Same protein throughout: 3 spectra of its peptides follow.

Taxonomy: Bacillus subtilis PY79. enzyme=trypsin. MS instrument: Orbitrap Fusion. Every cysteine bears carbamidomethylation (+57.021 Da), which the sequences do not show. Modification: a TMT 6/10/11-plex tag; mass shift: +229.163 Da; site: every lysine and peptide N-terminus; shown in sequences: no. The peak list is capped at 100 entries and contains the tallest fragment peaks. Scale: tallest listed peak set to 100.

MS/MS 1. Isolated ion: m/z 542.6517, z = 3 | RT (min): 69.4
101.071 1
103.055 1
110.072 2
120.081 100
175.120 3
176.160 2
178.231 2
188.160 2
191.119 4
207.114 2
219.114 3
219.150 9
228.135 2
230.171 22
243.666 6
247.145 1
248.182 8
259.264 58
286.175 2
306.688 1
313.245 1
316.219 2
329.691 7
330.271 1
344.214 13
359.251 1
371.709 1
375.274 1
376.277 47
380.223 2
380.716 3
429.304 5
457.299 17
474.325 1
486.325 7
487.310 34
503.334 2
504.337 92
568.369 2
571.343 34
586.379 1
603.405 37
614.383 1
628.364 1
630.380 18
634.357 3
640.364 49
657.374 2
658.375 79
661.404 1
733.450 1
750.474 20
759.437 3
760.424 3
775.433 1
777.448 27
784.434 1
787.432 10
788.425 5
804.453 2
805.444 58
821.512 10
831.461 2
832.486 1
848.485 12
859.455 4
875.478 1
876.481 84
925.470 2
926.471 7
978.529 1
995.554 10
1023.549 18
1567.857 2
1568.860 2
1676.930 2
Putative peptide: NLNSFAFVQK
Estimated probability: 0.99
Explained peaks:
- 376.277: y_1
- 504.337: y_2
- 603.405: y_3
- 750.474: y_4
- 821.512: y_5
- 344.214: b_1
- 457.299: b_2
- 571.343: b_3
- 658.375: b_4
- 805.444: b_5
- 876.481: b_6
- 1023.549: b_7
- 359.251: y_1-NH3
- 486.325: y_2-H2O
- 487.310: y_2-NH3
- 586.379: y_3-NH3
- 733.450: y_4-NH3
- 640.364: b_4-H2O
- 787.432: b_5-H2O
- 788.425: b_5-NH3
- 859.455: b_6-NH3
- 316.219: a_1
- 429.304: a_2
- 630.380: a_4
- 777.448: a_5
- 848.485: a_6
- 995.554: a_7
- 191.119: int FA-CO
- 219.114: int FA
- 219.150: int FV-CO
- 228.135: int LN
- 247.145: int FV
- 101.071: imm Q
- 120.081: imm F
- 230.171: tag ion

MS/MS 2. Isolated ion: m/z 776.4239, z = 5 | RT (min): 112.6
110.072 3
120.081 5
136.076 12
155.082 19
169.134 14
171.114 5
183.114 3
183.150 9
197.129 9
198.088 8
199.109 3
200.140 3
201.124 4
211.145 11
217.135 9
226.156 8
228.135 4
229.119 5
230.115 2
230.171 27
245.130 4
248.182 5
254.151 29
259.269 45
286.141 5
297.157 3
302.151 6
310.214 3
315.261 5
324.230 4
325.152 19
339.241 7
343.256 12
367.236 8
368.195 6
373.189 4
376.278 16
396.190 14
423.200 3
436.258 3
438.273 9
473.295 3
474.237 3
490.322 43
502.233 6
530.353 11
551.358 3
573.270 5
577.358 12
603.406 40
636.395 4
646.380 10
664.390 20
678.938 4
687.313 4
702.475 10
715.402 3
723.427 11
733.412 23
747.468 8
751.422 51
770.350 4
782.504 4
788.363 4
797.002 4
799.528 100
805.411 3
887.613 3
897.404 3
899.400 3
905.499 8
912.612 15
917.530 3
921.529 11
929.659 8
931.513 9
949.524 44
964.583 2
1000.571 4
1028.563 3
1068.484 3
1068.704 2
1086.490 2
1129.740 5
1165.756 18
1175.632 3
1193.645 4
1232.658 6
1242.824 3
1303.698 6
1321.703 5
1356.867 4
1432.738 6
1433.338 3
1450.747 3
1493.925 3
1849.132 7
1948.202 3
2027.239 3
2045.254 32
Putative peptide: IFSSSPTPFGAEANTQTSVIDLGYPGVLPVLNK
Estimated probability: 0.99
Explained peaks:
- 376.278: y_1
- 603.406: y_3
- 702.475: y_4
- 799.528: y_5
- 912.612: y_6
- 1068.704: y_8
- 1165.756: y_9
- 343.256: b_1
- 490.322: b_2
- 577.358: b_3
- 664.390: b_4
- 751.422: b_5
- 949.524: b_7
- 1193.645: b_9
- 1321.703: b_11
- 1450.747: b_12
- 473.295: y_2-NH3
- 782.504: y_5-NH3
- 646.380: b_4-H2O
- 733.412: b_5-H2O
- 931.513: b_7-H2O
- 1028.563: b_8-H2O
- 1175.632: b_9-H2O
- 1232.658: b_10-H2O
- 1303.698: b_11-H2O
- 1432.738: b_12-H2O
- 315.261: a_1
- 636.395: a_4
- 723.427: a_5
- 921.529: a_7
- 155.082: int PG
- 169.134: int PV-CO
- 171.114: int LG
- 183.150: int LP-CO
- 197.129: int PV
- 199.109: int PT
- 200.140: int LN-CO
- 201.124: int ID-CO
- 211.145: int LP
- 217.135: int PF-CO
- 228.135: int LN
- 229.119: int ID
- 230.115: int TQ
- 245.130: int PF
- 254.151: int PGV
- 286.141: int SPT
- 302.151: int PFG
- 310.214: int VLP
- 367.236: int PGVL
- 373.189: int PFGA
- 502.233: int PFGAE
- 573.270: int PFGAEA
- 120.081: imm F
- 136.076: imm Y
- 230.171: tag ion

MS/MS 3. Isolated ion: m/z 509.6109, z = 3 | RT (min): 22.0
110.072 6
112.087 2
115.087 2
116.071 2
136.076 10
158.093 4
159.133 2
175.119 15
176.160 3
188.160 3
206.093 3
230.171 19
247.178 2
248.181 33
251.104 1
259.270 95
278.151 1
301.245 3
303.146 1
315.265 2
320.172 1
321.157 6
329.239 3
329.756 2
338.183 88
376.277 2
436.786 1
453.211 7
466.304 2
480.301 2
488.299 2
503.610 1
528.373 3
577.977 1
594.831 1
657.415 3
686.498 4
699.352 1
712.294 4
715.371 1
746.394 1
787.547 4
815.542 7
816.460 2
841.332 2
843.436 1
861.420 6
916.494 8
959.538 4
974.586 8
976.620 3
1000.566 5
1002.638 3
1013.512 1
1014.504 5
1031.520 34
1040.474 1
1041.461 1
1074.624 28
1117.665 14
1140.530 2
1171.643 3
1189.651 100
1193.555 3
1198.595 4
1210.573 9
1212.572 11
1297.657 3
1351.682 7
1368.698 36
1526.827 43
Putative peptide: VKEGSDDYR
Estimated probability: 0.99
Explained peaks:
- 175.119: y_1
- 338.183: y_2
- 453.211: y_3
- 712.294: y_6
- 841.332: y_7
- 1198.595: y_8
- 329.239: b_1
- 686.498: b_2
- 815.542: b_3
- 436.786: b_4²⁺
- 480.301: b_5²⁺
- 1074.624: b_6
- 1189.651: b_7
- 158.093: y_1-NH3
- 320.172: y_2-H2O
- 321.157: y_2-NH3
- 1171.643: b_7-H2O
- 301.245: a_1
- 787.547: a_3
- 503.610: parent-H2O³⁺
- 1526.827: parent
- 112.087: imm R-NH3
- 136.076: imm Y
- 230.171: tag ion

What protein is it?
Aspartyl/glutamyl-tRNA(Asn/Gln) amidotransferase subunit B (gatB, O30509).

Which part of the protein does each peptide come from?
IFSSSPTPFGAEANTQTSVIDLGYPGVLPVLNK (21-53), NLNSFAFVQK (214-223), VKEGSDDYR (261-269).

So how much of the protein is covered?
They cover 11% of the protein, 52 of its 476 residues.